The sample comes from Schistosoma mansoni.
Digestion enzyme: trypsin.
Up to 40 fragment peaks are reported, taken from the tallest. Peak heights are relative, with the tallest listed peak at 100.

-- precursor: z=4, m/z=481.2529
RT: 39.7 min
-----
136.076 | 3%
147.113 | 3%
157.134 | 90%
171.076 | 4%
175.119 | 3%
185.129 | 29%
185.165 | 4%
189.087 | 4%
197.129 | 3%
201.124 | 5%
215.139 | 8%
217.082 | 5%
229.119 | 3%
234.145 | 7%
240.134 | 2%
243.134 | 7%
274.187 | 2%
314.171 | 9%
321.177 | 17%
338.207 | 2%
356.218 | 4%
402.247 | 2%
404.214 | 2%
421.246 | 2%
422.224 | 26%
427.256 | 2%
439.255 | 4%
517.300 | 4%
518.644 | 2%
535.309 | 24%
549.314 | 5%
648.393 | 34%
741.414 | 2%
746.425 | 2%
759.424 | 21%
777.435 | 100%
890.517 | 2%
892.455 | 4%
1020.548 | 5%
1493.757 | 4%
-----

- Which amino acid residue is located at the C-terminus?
  Arginine (R)

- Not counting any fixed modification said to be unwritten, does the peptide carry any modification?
  Nope.

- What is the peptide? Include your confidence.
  {"TDLVSEEKKDEVFQVR": 0.99}

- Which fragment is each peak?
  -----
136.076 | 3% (?)
147.113 | 3% (?)
157.134 | 90% (?)
171.076 | 4% (?)
175.119 | 3% (y1)
185.129 | 29% (?)
185.165 | 4% (?)
189.087 | 4% (a2)
197.129 | 3% (?)
201.124 | 5% (internal DL-CO)
215.139 | 8% (?)
217.082 | 5% (b2)
229.119 | 3% (internal DL)
234.145 | 7% (?)
240.134 | 2% (?)
243.134 | 7% (?)
274.187 | 2% (y2)
314.171 | 9% (?)
321.177 | 17% (?)
338.207 | 2% (?)
356.218 | 4% (?)
402.247 | 2% (y3)
404.214 | 2% (?)
421.246 | 2% (?)
422.224 | 26% (?)
427.256 | 2% (?)
439.255 | 4% (?)
517.300 | 4% (?)
518.644 | 2% (?)
535.309 | 24% (?)
549.314 | 5% (y4)
648.393 | 34% (?)
741.414 | 2% (?)
746.425 | 2% (?)
759.424 | 21% (?)
777.435 | 100% (?)
890.517 | 2% (?)
892.455 | 4% (y7)
1020.548 | 5% (y8)
1493.757 | 4% (y12)
-----
Likely co-fragmented peptide: AIELLTSSK, 2+, precursor 481.28. Ions: y1 (147.113), b2 (185.129), y2 (234.145), b3 (314.171), y3 (321.177), y4 (422.224), b4 (427.256), y5 (535.309), y6 (648.393), y7 (777.435), y8 (890.517)